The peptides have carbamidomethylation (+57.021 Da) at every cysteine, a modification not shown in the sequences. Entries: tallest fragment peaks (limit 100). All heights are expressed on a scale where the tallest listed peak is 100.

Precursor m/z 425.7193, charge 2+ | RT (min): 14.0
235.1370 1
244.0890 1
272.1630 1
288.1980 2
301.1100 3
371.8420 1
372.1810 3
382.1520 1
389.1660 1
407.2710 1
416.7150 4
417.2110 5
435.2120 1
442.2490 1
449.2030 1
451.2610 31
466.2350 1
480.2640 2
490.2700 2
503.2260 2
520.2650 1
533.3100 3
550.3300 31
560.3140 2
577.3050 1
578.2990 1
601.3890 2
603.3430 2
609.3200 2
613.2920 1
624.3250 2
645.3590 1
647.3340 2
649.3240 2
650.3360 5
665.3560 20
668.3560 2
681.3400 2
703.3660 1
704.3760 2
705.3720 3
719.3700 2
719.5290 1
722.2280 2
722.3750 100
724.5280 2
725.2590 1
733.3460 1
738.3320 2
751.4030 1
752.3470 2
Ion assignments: 288.20 y2 | 451.26 y3 | 550.33 y4 | 665.36 y5 | 722.38 y6 | 301.11 b4 | 533.31 y4-17 | 647.33 y5-18 | 704.38 y6-18 | 416.72 parent-18(2+) | 417.21 parent-17(2+) | 244.09 internal-AGD
ID: GAGDVYLR
Confidence in the match: high
Alternative assignments: none close
Elemental formula: C37H59N11O12
Theoretical neutral mass: 849.4345 Da
Precursor mass error: -12.2 ppm
Bond coverage: 5 of 7
Protein match: 3'(2'),5'-bisphosphate nucleotidase (PDIGIT_LOCUS3523, A0A9W4U6U9)
Species: Periconia digitata
Measured neutral mass: 849.424 Da
Order taken from the database: G1-A2, L7-R8

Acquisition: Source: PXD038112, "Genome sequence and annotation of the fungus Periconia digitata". The sample derives from Periconia digitata. Experimental condition: strain: Y3 (CNCM I-4278); material: mycelium. Digestion enzyme: trypsin. Measured on timsTOF Pro.